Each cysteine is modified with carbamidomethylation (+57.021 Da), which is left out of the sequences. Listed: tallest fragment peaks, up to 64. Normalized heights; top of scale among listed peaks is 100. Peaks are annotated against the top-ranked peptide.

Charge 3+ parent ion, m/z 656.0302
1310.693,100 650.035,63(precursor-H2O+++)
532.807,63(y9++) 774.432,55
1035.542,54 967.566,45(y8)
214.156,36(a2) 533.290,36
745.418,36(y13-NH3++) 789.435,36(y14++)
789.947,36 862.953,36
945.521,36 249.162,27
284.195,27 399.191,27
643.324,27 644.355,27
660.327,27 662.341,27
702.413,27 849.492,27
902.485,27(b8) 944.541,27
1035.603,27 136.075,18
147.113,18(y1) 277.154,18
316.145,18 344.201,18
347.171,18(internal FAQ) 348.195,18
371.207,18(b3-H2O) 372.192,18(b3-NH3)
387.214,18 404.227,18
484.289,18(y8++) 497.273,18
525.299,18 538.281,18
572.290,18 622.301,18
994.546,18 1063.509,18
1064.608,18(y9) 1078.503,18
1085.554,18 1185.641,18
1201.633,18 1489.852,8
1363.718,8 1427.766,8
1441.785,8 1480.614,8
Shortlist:
1. QLFAQVTNPPIDPIREK (very likely, 90%)
Molecular formula: C89H144N24O26
Calculated mass: 1965.0684 Da
Precursor error: +0.2 ppm
Residues the ladder does not order: Q1-F3, A4-N8, P10-E16

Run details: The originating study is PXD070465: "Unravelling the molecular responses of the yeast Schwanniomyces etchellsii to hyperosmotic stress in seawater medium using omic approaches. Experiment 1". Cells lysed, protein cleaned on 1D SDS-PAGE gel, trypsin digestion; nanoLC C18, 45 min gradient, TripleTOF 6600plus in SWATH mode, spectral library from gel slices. Recorded for this sample: organism: Schwanniomyces etchellsii; strain: CECT 11406; material: yeast cells. Proteolytic enzyme: trypsin. MS used: TripleTOF 6600+.